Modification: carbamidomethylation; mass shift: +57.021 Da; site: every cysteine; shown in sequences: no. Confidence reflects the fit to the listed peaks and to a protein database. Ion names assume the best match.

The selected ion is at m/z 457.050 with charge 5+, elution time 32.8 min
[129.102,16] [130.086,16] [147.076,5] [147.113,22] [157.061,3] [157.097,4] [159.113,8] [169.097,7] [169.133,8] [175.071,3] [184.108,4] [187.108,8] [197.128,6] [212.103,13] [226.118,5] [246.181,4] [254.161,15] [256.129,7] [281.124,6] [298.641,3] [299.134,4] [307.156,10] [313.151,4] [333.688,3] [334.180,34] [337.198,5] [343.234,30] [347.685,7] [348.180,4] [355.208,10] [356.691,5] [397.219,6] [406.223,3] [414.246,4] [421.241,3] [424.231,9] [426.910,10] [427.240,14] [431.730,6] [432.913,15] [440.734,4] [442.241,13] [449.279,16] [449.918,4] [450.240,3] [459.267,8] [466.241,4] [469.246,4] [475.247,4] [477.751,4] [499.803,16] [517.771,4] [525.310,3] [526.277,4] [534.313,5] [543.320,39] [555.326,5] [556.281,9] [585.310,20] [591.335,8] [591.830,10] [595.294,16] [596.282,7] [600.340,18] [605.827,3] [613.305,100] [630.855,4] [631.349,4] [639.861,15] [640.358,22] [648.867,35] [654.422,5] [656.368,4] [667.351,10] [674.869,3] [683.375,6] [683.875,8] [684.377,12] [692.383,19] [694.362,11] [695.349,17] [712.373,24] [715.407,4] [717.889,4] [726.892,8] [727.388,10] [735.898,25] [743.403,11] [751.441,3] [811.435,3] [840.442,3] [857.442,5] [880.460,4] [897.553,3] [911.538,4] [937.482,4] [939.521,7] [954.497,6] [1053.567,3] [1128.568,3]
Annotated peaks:
  613.31 b6
  543.32 y10++
  648.87 y12++
  343.23 y3
  735.90 y14++
  712.37 b7
  147.11 y1
  640.36 y12-NH3++
  585.31 a6
  692.38 y13++
  600.34 y11++
  695.35 b7-NH3
  129.10 y1-H2O
  499.80 y9++
  130.09 y1-NH3
  449.28 y8++
  595.29 b6-H2O
  432.91 y12+++
  639.86 y12-H2O++
  254.16 b2
  442.24 b4
  212.10 int(PN)
  684.38 a7
  694.36 b7-H2O
  307.16 b6++
  355.21 b3
  591.83 y11-NH3++
  727.39 y14-NH3++
  424.23 b4-H2O
  556.28 b5
  159.11 int(VS-CO)
  169.13 int(PV-CO)
  683.88 y13-NH3++
  726.89 y14-H2O++
  187.11 int(VS)
  591.34 y11-H2O++
  596.28 b6-NH3
  169.10 int(VS-H2O)
  347.69 b7-H2O++
  683.38 y13-H2O++
  197.13 int(PV)
  397.22 b8-H2O++
  281.12 int(SPN-H2O)
  147.08 int(SS-CO)
  337.20 b3-H2O
  654.42 y6
  534.31 y10-H2O++
  356.69 b7++
  440.73 b9-H2O++
  299.13 int(SPN)
  157.10 int(GV)
  348.18 b7-NH3++
  246.18 y2
  880.46 b9-H2O
  414.25 a4
  184.11 int(PN-CO)
  811.44 b8
  406.22 b8++
  897.55 y8
  298.64 b6-NH3++
  175.07 int(SS)
  157.06 int(SS-H2O)
Best match: RPTSNGVVSSPNSTSRPTLPVK
Chance of being right: 0.99
Other possibilities: none
Mods: none
Elemental formula: C96H165N31O33
Calculated mass: 2280.2186 Da
Matched intensity: 78%
Backbone bonds with an ion: 17 of 21
Taxon: Homo sapiens

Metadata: The analysed material came from Homo sapiens. Protease for the digest: trypsin. These are HCD spectra.